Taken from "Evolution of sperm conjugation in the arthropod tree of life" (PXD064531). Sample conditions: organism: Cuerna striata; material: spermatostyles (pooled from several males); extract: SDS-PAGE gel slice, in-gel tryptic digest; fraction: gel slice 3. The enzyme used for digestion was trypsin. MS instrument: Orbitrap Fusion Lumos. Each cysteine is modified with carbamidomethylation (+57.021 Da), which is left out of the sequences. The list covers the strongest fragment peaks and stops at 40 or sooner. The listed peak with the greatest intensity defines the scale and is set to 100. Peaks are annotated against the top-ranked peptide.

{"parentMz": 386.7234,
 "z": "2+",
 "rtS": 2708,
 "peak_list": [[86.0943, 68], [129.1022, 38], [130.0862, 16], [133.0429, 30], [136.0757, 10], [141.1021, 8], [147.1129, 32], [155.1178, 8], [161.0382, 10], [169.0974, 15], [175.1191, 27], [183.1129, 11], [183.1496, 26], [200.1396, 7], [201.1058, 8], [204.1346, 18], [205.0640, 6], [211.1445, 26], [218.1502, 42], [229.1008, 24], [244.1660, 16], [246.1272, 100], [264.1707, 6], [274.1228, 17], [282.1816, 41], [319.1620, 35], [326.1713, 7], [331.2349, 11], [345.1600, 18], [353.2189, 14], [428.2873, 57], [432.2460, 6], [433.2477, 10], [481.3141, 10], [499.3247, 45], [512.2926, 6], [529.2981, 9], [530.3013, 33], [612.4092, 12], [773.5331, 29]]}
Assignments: 147.1129 = y(1) +K, 218.1502 = y(2) +A, 331.2349 = y(3) +I, 428.2873 = y(4) +P, 499.3247 = y(5) +A, 274.1228 = b(3) +MAA, 345.1600 = b(4) +A, 129.1022 = y(1)-H2O, 130.0862 = y(1)-NH3, 200.1396 = y(2)-H2O, 246.1272 = a(3), 141.1021 = internal-AP-CO, 169.0974 = internal-AP, 183.1496 = internal-PI-CO, 211.1445 = internal-PI, 282.1816 = internal-API, 353.2189 = internal-AAPI
Leading candidate: MAAAPIAK
Estimated confidence: 99%
Calculated mass: 771.4313 Da | Share of listed intensity explained: 56% | Backbone bonds with an ion: 5 of 7 | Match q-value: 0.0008 | Source protein: Cadherin domain-containing protein (g.8357, A0A1B6F099)